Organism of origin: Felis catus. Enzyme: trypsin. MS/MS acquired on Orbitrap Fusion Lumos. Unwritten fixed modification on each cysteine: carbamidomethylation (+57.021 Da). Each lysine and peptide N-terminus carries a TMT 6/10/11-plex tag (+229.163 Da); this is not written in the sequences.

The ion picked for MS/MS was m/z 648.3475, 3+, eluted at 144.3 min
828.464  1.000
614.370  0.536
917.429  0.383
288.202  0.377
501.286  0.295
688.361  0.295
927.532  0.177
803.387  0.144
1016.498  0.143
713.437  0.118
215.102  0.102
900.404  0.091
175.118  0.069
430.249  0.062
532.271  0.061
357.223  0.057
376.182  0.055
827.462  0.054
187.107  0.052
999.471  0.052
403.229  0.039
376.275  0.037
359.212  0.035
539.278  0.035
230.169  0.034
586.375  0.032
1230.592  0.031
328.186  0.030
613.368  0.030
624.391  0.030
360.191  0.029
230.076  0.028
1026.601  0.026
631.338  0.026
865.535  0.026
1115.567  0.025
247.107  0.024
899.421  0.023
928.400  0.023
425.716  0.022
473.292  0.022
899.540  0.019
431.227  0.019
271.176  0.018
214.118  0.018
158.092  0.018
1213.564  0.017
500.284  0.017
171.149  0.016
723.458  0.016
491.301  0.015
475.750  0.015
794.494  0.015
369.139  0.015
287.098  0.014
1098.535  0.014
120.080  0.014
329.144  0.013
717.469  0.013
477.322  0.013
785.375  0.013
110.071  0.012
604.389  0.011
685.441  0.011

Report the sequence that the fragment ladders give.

The precursor at m/z 648.3475 with charge 3+ has a neutral mass of 1942.021 Da.

Reading from the C-terminal end, the y series starts at water plus a proton (19.018):
y1 175.118: +156.100 = R
y2 288.202: +113.084 = L/I
y3 403.229: +115.027 = D
y4 532.271: +129.042 = E
y5 631.338: +99.067 = V
y6 688.361: +57.023 = G
y7 803.387: +115.026 = D
y8 917.429: +114.042 = N
y9 1016.498: +99.069 = V
y10 1115.567: +99.069 = V
y11 1230.592: +115.025 = D
End of the y ladder to MH+: 712.44 = an unread stretch

b ions: N-terminus first, starting mass one proton (1.007):
b1 359.212: +358.205 = E with the terminal +229.16
b2 430.249: +71.037 = A
b3 501.286: +71.037 = A
b4 614.370: +113.084 = L/I
b5 713.437: +99.067 = V
b6 828.464: +115.027 = D
b7 927.532: +99.068 = V
b8 1026.601: +99.069 = V

The matched peptide reads EAALVDVVNDGVEDLR and has a calculated mass of 1942.021 Da. Telling L from I takes more than these masses.

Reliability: 99%
Peak assignments: b6 828.464, b4 614.370, y8 917.429, y2 288.202, b3 501.286, y6 688.361, b7 927.532, y7 803.387, y9 1016.498, b5 713.437, int. VD 215.102, y8-NH3 900.404, y1 175.118, b2 430.249, y4 532.271, int. VD-CO 187.107, y9-NH3 999.471, y3 403.229, b1 359.212, whole tag 230.169, a4 586.375, y11 1230.592, int. LVD 328.186, int. ND 230.076, b8 1026.601, y5 631.338, y10 1115.567, y8-H2O 899.421, a3 473.292, a7 899.540, y2-NH3 271.176, int. VN 214.118, y1-NH3 158.092, y11-NH3 1213.564, int. NDG 287.098, y10-NH3 1098.535, int. VND 329.144, y7-H2O 785.375, a5 685.441